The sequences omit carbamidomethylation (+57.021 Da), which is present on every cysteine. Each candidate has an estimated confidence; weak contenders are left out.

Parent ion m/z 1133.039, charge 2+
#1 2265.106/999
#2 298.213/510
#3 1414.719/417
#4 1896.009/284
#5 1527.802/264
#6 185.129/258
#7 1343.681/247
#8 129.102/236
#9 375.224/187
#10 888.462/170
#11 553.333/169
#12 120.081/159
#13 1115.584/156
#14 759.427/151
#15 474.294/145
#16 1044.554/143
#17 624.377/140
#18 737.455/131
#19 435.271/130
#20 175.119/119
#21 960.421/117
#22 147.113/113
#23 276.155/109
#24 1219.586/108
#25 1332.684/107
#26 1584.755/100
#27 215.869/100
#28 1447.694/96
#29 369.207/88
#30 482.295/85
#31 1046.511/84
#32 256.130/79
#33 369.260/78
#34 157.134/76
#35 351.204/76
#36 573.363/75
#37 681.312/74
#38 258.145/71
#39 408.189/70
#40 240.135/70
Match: GFFEVTHDISHLTCADFLR
P(correct): 90%
Alternative assignments: none found
Bond coverage: 6 of 18
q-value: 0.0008
Order not fixed by the main ion series: G1-T6, S10-D16, F17-L18
Ions assigned: 120.081 imm. F, 435.271 y3, 175.119 y1, 1219.586 y10, 1332.684 y11, 1584.755 y13, 1447.694 y12

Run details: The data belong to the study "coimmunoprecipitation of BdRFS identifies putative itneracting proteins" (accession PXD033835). The sample was sourced from Brachypodium distachyon. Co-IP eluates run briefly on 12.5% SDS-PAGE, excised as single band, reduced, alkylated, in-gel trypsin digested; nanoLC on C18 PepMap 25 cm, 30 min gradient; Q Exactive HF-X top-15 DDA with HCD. The sample: material: leaf; health: healthy; extract: co-immunoprecipitation eluate, in-gel trypsin digest. Cleavage enzyme: trypsin. The peak lists were processed by MaxQuant, which moves fragments of known charge to their 1+ m/z.